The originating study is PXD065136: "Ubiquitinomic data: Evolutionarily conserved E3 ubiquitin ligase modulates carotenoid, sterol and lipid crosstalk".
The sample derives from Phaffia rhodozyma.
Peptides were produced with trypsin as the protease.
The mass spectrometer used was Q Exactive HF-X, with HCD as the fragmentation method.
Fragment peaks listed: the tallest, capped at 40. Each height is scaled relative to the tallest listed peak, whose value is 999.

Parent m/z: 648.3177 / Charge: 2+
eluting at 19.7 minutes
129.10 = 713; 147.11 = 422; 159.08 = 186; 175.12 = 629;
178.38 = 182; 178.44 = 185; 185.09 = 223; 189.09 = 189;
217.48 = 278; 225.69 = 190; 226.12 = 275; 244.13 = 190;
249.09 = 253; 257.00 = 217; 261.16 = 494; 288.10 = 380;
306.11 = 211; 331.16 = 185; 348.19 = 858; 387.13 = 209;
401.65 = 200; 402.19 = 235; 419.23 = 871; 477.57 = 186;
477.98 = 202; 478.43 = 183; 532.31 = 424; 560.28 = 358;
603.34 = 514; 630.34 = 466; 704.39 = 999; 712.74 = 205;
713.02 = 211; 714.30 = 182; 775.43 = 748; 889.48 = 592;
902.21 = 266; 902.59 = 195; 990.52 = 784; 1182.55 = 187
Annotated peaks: y1 +K at 147.11, y2 +N at 261.16, y3 +S at 348.19, y4 +A at 419.23, y5 +L at 532.31, y6 +A at 603.34, y7 +T at 704.39, y8 +A at 775.43, y9 +N at 889.48, y10 +T at 990.52, b2 +AS at 159.08, b3 +M(ox) at 306.11, y1-18 at 129.10, y2-17 at 244.13, y3-17 at 331.16, y4-17 at 402.19, y11-18^2 at 560.28, b3-18 at 288.10, internal M(ox)T at 249.09
Candidate sequences: {"ASM(ox)TNATALASNK": "99%"}
Theoretical neutral mass: 1294.6187 Da | Precursor error: +1.6 ppm | Taxon: Phaffia rhodozyma | Stretches of unproven order: A1-S2